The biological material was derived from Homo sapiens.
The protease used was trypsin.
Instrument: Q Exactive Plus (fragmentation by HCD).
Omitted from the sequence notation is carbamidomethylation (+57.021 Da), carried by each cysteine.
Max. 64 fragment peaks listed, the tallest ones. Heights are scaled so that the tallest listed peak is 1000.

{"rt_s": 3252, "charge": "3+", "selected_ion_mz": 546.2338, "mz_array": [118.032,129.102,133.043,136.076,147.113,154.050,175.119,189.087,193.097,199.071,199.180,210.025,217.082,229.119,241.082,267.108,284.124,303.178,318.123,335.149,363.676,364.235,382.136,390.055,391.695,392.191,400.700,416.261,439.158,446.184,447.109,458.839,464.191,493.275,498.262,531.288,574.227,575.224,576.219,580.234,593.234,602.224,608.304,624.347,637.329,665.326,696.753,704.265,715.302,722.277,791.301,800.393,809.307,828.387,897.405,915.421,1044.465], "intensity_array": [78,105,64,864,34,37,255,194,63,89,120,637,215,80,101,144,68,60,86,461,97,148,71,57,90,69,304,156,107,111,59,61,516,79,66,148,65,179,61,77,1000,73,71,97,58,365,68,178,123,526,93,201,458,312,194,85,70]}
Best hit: IIHEDGYSEEECR (very high)
Calculated monoisotopic mass: 1635.6835 Da
Error: -2.4 ppm
Share of listed intensity explained: 72%
Bonds covered: 10 of 12
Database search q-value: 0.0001
Taxon: Homo sapiens
Observed mass: 1635.680 Da
Peak identities: {"175.12": "y1", "335.15": "y2", "464.19": "y3", "593.23": "y4", "722.28": "y5", "809.31": "y6", "364.24": "b3", "493.28": "b4", "608.30": "b5", "665.33": "b6", "828.39": "b7", "915.42": "b8", "1044.47": "b9", "318.12": "y2-NH3", "446.18": "y3-H2O", "575.22": "y4-H2O", "704.27": "y5-H2O", "791.30": "y6-H2O", "696.75": "y11-H2O++", "897.41": "b8-H2O", "199.18": "a2", "637.33": "a6", "800.39": "a7", "189.09": "internal-SE-CO", "199.07": "internal-SE-H2O", "217.08": "internal-SE", "267.11": "internal-HE", "382.14": "internal-HED", "439.16": "internal-HEDG", "133.04": "immonium C(cam)", "136.08": "immonium Y"}